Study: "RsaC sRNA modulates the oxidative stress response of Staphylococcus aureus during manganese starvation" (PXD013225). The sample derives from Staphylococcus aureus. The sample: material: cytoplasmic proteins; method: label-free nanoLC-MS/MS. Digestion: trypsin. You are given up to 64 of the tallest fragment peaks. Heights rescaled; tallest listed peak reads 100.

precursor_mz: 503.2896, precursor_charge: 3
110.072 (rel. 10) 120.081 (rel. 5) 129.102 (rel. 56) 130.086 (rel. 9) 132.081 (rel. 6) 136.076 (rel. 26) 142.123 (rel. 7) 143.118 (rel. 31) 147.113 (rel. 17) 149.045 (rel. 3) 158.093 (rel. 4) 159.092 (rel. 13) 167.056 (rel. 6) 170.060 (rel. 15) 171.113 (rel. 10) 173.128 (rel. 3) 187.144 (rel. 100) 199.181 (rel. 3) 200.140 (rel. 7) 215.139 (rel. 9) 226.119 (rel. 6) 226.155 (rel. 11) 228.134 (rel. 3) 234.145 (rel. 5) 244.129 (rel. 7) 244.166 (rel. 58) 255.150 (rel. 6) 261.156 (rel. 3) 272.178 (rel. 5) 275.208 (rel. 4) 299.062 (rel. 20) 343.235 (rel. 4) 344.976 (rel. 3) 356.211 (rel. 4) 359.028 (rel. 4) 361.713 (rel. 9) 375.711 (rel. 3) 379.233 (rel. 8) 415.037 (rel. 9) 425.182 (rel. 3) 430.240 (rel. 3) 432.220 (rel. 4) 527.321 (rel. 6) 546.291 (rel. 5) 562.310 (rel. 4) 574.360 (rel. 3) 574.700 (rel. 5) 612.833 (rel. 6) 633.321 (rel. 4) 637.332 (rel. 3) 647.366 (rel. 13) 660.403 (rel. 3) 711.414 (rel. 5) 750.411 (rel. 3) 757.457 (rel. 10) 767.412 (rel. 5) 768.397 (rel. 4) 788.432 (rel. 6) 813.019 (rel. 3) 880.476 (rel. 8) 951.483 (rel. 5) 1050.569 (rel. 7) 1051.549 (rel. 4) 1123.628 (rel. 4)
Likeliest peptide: TIGIDKINFYVPK - toss-up; alternatively TLGIDKINFYVPK - toss-up
Ions assigned, assuming the first:
147.113,y1
244.166,y2
343.235,y3
767.412,y6
1123.628,y9
562.310,y9^2+
647.366,y11^2+
215.139,b2
129.102,y1-H2O
130.086,y1-NH3
226.155,y2-H2O
187.144,a2
143.118,internal-IG-CO
171.113,internal-IG
200.140,internal-IN-CO
228.134,internal-IN
244.129,internal-DK
425.182,internal-NFY
120.081,imm. F
136.076,imm. Y